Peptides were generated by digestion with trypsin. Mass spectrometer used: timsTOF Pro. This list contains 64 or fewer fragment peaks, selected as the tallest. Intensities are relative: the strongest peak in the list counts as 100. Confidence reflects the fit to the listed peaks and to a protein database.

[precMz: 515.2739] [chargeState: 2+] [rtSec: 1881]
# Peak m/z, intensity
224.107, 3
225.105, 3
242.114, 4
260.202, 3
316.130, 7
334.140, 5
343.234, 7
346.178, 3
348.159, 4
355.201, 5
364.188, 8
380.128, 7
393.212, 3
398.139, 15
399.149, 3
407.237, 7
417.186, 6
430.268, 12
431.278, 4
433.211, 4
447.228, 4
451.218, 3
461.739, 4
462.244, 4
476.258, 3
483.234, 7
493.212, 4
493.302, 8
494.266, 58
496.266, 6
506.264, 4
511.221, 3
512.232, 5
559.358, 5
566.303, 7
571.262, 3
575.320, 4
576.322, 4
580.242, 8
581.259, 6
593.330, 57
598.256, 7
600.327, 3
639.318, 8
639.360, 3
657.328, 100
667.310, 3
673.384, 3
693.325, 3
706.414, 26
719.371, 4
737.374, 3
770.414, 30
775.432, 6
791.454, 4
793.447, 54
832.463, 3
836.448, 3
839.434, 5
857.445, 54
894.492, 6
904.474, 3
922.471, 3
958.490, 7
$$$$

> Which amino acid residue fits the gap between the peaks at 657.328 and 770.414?
Gap of 113.086 observed, consistent with residue mass 113.084 for leucine or isoleucine (L/I).

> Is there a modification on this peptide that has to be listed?
Yes. Present: oxidation on M7.

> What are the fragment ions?
b3-H2O = 242.114 | y2 = 260.202 | y3-CH4SO = 343.234 | internal SLY-H2O = 346.178 | internal SM[+15.9949]I = 348.159 | b4-H2O = 355.201 | internal SLY = 364.188 | internal YSM[+15.9949]-H2O = 380.128 | internal YSM[+15.9949] = 398.139 | y3 = 407.237 | y4-CH4SO = 430.268 | internal SLYS = 451.218 | y4-H2O = 476.258 | y4 = 494.266 | parent-H2O²⁺ = 506.264 | internal LYSM[+15.9949] = 511.221 | y5-CH4SO = 593.330 | y5-H2O = 639.318 | y5 = 657.328 | y6-CH4SO = 706.414 | y6 = 770.414 | y7-CH4SO = 793.447 | y7-H2O = 839.434 | y7 = 857.445 | y8-CH4SO = 894.492 | y8 = 958.490

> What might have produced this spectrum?
ATSLYSM[+15.9949]IK (prob. 99%)